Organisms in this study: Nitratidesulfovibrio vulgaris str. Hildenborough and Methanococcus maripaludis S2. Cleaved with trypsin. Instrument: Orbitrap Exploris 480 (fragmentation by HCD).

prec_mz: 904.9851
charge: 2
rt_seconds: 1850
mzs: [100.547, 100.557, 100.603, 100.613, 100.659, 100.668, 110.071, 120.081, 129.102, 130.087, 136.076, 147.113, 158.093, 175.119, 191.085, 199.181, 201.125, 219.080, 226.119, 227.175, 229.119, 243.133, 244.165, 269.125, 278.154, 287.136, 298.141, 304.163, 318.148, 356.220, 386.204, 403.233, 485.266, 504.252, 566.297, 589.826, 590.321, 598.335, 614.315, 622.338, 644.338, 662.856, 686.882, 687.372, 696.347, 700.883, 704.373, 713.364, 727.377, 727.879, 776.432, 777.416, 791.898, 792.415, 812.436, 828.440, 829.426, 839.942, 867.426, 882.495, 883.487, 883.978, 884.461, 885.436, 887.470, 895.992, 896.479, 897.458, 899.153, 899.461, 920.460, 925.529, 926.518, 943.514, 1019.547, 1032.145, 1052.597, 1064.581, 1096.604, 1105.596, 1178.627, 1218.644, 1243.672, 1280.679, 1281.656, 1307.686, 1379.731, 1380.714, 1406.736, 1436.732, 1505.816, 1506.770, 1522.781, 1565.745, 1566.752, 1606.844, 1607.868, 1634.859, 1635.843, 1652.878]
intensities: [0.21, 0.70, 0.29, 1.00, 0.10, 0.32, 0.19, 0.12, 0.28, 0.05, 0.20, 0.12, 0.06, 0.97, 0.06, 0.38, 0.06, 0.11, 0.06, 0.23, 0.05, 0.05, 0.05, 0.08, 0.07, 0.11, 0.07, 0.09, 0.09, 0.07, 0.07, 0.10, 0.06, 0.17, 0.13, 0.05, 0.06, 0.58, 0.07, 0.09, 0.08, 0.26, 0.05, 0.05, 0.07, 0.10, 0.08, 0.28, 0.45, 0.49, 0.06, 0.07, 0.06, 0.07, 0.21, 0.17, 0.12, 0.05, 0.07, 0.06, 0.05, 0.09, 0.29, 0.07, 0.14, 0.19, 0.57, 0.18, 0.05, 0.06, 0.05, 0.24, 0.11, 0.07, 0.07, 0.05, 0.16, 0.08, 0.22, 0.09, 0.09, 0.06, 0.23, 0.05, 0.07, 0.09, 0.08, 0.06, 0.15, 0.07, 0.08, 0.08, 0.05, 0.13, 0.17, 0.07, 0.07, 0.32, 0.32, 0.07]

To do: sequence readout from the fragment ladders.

At charge 2+, a precursor m/z of 904.9851 gives a neutral mass of 1807.956 Da.

Reading the y ions from the C-terminus, with water plus a proton (19.018) as the start:
y1 175.119: +156.101 = R
y2 304.163: +129.044 = E
y3 403.233: +99.070 = V
y4 566.297: +163.064 = Y
y5 713.364: +147.067 = F
y6 812.436: +99.072 = V
y7 925.529: +113.093 = L/I
Whole peptide (MH+) minus the last y ion: 883.43 = residues left unassigned

In the b series, reading runs from the N-terminus and begins at a proton (1.007):
b2 227.175: +226.168 = a mass that would fit L/I + L/I
b3 356.220: +129.045 = E
b4 485.266: +129.046 = E
b5 614.315: +129.049 = E
b7 884.461: +270.146 = perhaps N + R (order unknown)
b9 1096.604: +212.143 = perhaps L/I + V (order unknown)
b10 1243.672: +147.068 = F
b11 1406.736: +163.064 = Y
b12 1505.816: +99.080 = V
b13 1634.859: +129.043 = E
Last b -> MH+ - H2O (whole peptide): 156.09 = R

These steps get as far as [gap 226.168]EEE[gap 270.146]LVFYVER, leaving the gaps open. Each L may be isoleucine.

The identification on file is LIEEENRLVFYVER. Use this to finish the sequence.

226.168 Da is LI, whose residues add up to 226.168.
270.146 Da is NR, whose residues add up to 270.144.
Its calculated mass is 1807.947 Da, and the precursor gives 1807.956.

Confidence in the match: almost certain, 99%
Fragment annotation: 175.119 [y1+] | 304.163 [y2+] | 403.233 [y3+] | 566.297 [y4+] | 713.364 [y5+] | 812.436 [y6+] | 925.529 [y7+] | 598.335 [y9++] | 662.856 [y10++] | 727.377 [y11++] | 791.898 [y12++] | 227.175 [b2+] | 356.220 [b3+] | 485.266 [b4+] | 614.315 [b5+] | 884.461 [b7+] | 1096.604 [b9+] | 1243.672 [b10+] | 622.338 [b10++] | 1406.736 [b11+] | 1505.816 [b12+] | 1634.859 [b13+] | 158.093 [y1-NH3+] | 287.136 [y2-NH3+] | 386.204 [y3-NH3+] | 696.347 [y5-NH3+] | 1064.581 [y8-NH3+] | 1178.627 [y9-NH3+] | 589.826 [y9-NH3++] | 1307.686 [y10-NH3+] | 1436.732 [y11-NH3+] | 1565.745 [y12-NH3+] | 839.942 [y13-NH3++] | 867.426 [b7-NH3+] | 199.181 [a2+] | 1606.844 [a13+] | 895.992 [p-H2O++] | 896.479 [p-NH3++] | 201.125 [internal VE-CO] | 229.119 [internal VE] | 243.133 [internal IE] | 120.081 [F immonium] | 136.076 [Y immonium] | 727.879 [y11++ isotope] | 1566.752 [y12-NH3+ isotope]